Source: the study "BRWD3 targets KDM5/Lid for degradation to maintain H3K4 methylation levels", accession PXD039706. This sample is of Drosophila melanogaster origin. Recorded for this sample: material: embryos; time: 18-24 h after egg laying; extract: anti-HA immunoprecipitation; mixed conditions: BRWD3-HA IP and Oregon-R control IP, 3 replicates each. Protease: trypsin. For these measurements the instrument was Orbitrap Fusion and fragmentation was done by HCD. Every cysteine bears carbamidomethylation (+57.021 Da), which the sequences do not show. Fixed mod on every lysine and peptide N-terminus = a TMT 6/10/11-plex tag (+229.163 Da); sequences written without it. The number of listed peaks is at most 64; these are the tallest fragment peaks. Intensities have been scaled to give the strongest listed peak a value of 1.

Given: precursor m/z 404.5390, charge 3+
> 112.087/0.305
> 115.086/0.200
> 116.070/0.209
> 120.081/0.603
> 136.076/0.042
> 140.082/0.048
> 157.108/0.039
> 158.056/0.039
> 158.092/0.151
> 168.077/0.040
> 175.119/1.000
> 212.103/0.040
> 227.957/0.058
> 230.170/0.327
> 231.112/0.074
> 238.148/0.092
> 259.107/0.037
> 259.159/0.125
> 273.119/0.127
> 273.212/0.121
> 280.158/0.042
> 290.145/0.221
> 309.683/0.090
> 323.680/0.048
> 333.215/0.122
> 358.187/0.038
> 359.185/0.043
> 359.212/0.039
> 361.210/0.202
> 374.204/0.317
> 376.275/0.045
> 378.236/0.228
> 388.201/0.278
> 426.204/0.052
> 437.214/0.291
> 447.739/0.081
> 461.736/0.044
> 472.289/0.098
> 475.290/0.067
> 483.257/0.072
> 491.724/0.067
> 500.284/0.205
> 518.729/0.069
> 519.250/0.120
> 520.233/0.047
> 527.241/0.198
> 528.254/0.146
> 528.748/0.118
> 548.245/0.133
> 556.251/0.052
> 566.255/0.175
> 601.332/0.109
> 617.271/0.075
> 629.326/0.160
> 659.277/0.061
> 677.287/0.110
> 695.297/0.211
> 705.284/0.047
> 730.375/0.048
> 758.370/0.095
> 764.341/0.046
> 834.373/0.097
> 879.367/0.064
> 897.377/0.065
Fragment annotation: y1 = 175.119, y2 = 290.145, y3 = 437.214, y4 = 566.255, y5 = 695.297, y6^2 = 426.204, b1 = 361.210, b2^2 = 259.159, b3^2 = 323.680, b4^2 = 388.201, b5^2 = 461.736, b6^2 = 519.250, y1-18 = 157.108, y1-17 = 158.092, y2-17 = 273.119, y4-18 = 548.245, y5-18 = 677.287, y6-17 = 834.373, b2-17 = 500.284, b3-17 = 629.326, b4-17 = 758.370, a1 = 333.215, immonium R-17 = 112.087, immonium F = 120.081, whole tag = 230.170
First choice: MREEFDR, secure
Modifications: only the fixed ones
Elemental formula: C48[13C]4H83N14[15N]O16S
Calculated monoisotopic mass: 1210.5967 Da
Mass error: -1.3 ppm
Explained intensity: 61%
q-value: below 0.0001
Neutral mass: 1210.595 Da
Residues the ladder does not order: none